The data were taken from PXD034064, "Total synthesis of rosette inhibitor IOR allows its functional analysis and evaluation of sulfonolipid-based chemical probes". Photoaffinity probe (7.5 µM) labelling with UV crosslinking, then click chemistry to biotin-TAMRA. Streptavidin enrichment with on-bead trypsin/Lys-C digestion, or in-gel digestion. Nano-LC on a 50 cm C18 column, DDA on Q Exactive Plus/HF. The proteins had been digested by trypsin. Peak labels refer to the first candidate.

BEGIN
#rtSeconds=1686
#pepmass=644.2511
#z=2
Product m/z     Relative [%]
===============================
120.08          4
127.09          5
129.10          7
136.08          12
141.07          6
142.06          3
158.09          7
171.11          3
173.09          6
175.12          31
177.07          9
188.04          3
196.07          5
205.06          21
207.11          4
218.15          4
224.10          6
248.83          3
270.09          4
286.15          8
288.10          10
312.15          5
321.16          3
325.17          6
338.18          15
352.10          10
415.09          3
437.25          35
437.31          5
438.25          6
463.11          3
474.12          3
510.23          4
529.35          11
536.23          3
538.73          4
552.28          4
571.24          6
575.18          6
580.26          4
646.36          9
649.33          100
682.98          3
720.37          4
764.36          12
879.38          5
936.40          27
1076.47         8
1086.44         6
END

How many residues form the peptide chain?
11 residues.

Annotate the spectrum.
- y1 +R, 175.12
- y2 +Y, 338.18
- y3 +V, 437.25
- y4 +D, 552.28
- y5 +P, 649.33
- y5(2+), 325.17
- y6 +D, 764.36
- y7 +D, 879.38
- y8 +G, 936.40
- b2 +M(+15.99)G, 205.06
- b3 +M(+15.99), 352.10
- y1-NH3, 158.09
- y2-NH3, 321.16
- y10-CH4SO, 1076.47
- b2-CH4SO, 141.07
- b3-CH4SO, 288.10
- b6-CH4SO, 575.18
- a2, 177.07
- int(PDV), 312.15
- imm Y, 136.08

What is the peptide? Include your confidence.
M(+15.99)GM(+15.99)GDDPDVYR
Confidence: confident
Not ruled out: none